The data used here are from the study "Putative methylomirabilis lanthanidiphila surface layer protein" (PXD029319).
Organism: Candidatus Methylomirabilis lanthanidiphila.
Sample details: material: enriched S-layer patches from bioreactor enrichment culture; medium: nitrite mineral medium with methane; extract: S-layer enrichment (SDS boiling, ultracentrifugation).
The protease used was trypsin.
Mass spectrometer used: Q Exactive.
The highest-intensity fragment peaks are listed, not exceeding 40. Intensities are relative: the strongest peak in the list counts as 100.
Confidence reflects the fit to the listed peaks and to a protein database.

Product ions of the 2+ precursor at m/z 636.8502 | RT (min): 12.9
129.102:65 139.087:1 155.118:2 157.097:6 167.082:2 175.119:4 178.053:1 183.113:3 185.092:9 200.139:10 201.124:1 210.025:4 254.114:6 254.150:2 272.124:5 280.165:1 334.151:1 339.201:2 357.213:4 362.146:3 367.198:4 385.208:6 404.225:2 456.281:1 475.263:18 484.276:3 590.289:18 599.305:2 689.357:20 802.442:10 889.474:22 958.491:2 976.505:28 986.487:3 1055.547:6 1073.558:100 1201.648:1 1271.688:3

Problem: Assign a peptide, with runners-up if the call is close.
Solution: AKPSSLVDATQR, probability 99%

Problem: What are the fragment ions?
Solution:
| m/z | ion |
|---|---|
| 1073.558 | y10 |
| 976.505 | y9 |
| 889.474 | y8 |
| 689.357 | y6 |
| 590.289 | y5 |
| 475.263 | y4 |
| 200.139 | b2 |
| 802.442 | y7 |
| 185.092 | PS internal |
| 385.208 | PSSL internal |
| 254.114 | PSS-H2O internal |
| 157.097 | PS-CO internal |
| 1055.547 | y10-H2O |
| 272.124 | PSS internal |
| 367.198 | b4-NH3 |
| 175.119 | y1 |
| 484.276 | PSSLV internal |
| 183.113 | b2-NH3 |
| 404.225 | y3 |
| 167.082 | PS-H2O internal |
| 958.491 | y9-H2O |
| 599.305 | PSSLVD internal |
| 1201.648 | y11 |
| 280.165 | b3-NH3 |
| 201.124 | SL internal |

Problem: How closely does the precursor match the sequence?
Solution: Compared with the calculated m/z (636.8490), the error amounts to +1.9 ppm.

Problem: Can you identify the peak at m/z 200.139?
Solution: m/z 200.139 is b2: the first 2 residues (AK), charge 1+.